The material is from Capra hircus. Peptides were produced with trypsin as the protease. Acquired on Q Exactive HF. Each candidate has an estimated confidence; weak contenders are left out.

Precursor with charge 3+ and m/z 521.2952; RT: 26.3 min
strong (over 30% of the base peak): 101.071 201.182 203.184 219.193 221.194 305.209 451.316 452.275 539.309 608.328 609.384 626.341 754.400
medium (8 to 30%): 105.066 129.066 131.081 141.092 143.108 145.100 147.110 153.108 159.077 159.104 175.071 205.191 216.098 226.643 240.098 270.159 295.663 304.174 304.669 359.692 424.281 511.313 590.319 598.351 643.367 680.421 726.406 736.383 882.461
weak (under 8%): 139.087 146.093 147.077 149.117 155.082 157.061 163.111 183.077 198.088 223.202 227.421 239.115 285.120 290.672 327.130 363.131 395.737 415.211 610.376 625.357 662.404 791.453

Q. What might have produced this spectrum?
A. {"(itraq8)-FSSQQASAK(itraq8)": 0.99}

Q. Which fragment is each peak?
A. 101.071 = immonium Q, 131.081 = int AS-CO, 147.077 = int SS-CO, 157.061 = int SS-H2O, 159.077 = int AS, 175.071 = int SS, 198.088 = int SQ-H2O, 216.098 = int SQ, 305.209 = whole tag, 395.737 = y5-H2O++, 424.281 = a1, 451.316 = y1, 452.275 = b1, 511.313 = a2, 539.309 = b2, 598.351 = a3, 608.328 = b3-H2O, 609.384 = y3, 626.341 = b3, 662.404 = y4-H2O, 680.421 = y4, 726.406 = a4, 736.383 = b4-H2O, 754.400 = b4, 791.453 = y5-NH3, 882.461 = b5

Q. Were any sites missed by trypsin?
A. None were missed.

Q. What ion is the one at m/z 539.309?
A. That peak, m/z 539.309, is b2: the first 2 residues (FS), charge 1+.

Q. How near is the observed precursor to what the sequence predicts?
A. The calculated value is m/z 521.2980, and the resulting error is -5.3 ppm.